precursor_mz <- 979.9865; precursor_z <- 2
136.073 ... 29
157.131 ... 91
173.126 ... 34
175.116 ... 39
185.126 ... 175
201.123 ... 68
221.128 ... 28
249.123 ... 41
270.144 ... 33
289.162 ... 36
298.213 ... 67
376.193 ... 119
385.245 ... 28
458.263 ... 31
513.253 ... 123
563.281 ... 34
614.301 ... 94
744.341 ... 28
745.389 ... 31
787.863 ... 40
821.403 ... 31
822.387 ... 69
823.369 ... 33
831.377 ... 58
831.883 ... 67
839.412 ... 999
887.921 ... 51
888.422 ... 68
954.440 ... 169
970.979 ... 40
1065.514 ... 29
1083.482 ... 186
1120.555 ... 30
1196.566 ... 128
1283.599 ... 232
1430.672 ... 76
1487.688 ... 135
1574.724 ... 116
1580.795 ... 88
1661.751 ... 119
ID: ALLSSGFSLEDPQTHSNR (prob. 99%)
PTMs: none
Elemental formula: C83H131N25O30
Calculated monoisotopic mass: 1957.9494 Da
Intensity explained: 90%
Backbone bonds with an ion: 15 of 17
Species: Homo sapiens
Peptide ends: one end was not made by the enzyme
Peaks accounted for: 157.131 (a_2), 175.116 (y_1), 185.126 (b_2), 201.123 (internal LS), 289.162 (y_2), 298.213 (b_3), 376.193 (y_3), 385.245 (b_4), 513.253 (y_4), 614.301 (y_5), 744.341 (y_13++), 745.389 (b_8-H2O), 787.863 (y_14++), 821.403 (y_7-H2O), 822.387 (y_7-NH3), 831.377 (y_15++), 831.883 (y_15++ isotope), 839.412 (y_7), 887.921 (y_16++), 888.422 (y_16++ isotope), 954.440 (y_8), 970.979 (parent-H2O++), 1083.482 (y_9), 1120.555 (b_11), 1196.566 (y_10), 1283.599 (y_11), 1430.672 (y_12), 1487.688 (y_13), 1574.724 (y_14), 1661.751 (y_15)

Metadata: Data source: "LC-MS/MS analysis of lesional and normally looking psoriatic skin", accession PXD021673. The sample material stems from Homo sapiens. Digestion was done with trypsin. The measurements used Q Exactive as the mass spectrometer and HCD for fragmentation.